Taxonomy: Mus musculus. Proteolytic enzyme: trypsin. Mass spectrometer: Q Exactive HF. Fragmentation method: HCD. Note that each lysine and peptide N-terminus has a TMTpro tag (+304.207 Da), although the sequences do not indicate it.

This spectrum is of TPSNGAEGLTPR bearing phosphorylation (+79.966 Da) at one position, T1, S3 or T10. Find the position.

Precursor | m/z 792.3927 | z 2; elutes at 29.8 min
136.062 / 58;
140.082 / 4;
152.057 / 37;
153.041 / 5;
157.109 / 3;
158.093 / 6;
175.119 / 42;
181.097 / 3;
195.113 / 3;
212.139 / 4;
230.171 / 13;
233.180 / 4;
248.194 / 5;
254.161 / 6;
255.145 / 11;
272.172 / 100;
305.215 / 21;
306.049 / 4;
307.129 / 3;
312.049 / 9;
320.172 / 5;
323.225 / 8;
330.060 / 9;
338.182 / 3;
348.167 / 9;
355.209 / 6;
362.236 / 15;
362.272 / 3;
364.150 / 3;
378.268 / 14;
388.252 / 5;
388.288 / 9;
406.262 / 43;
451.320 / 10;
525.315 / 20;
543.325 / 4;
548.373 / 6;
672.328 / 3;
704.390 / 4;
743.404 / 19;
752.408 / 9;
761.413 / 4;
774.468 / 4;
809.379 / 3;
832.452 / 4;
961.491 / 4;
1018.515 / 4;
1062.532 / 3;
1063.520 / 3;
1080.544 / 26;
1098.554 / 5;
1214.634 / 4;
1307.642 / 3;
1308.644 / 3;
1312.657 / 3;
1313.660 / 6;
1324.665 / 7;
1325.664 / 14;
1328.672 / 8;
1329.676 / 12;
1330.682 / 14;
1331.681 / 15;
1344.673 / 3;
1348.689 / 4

The modification is placed on T10, which gives TPSNGAEGLT(ph)PR. The fragment evidence, b6 at 832.452, b7 at 961.491 and b8 at 1018.515, agrees with T10 but not with S3. The assignment to T10 agrees with b1 at 406.262, b7 at 961.491 and b8 at 1018.515, while the assignment to T1 does not.

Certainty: 0.99
Annotated peaks: y1 (175.119) | y2 (272.172) | b1 (406.262) | b4 (704.390) | b5 (761.413) | b6 (832.452) | b7 (961.491) | b8 (1018.515) | y1-H2O (157.109) | y1-NH3 (158.093) | y2-H2O (254.161) | y2-NH3 (255.145) | y3-H3PO4 (355.209) | y5-H3PO4 (525.315) | y11-H3PO4 (1080.544) | b10-H3PO4 (1214.634) | a1 (378.268) | parent-H3PO4++ (743.404) | whole tag (305.215)